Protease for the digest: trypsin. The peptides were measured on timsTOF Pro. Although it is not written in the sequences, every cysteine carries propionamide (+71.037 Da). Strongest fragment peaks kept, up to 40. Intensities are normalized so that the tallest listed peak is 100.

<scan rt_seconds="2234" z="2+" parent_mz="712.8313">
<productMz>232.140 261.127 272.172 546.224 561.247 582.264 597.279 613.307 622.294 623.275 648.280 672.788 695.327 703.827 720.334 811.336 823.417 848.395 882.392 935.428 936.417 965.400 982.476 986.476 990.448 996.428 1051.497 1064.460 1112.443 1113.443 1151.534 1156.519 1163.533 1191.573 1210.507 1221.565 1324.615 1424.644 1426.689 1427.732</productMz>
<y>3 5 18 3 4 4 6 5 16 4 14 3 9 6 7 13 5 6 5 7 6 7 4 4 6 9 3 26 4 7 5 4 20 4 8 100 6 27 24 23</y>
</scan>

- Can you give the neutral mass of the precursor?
  1423.648 Da, obtained as 2 × (m/z − 1.00728).

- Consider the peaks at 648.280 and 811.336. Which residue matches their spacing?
  A difference of 163.056 is observed; it matches tyrosine (Y), residue mass 163.063.

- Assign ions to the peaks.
  - 1424.644: prec
- 272.172: y2
- 648.280: y5
- 811.336: y6
- 996.428: y8
- 1210.507: y10
- 703.827: prec-H2O(2+)
- 597.279: b6-NH3
- 882.392: y7
- 561.247: y4

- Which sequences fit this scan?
  - TLVDNAYSCDPR: 0.99

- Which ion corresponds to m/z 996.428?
  Assignment for m/z 996.428: y8, i.e. the last 8 residues (NAYSCDPR), charge 1+.

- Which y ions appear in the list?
  y2, y4, y5, y6, y7, y8 and y10.

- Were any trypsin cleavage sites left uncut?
  Missed cleavages: none.

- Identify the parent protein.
  DnaJ homolog subfamily C member 2 (DNAJC2, Q99543), residues 268 to 279.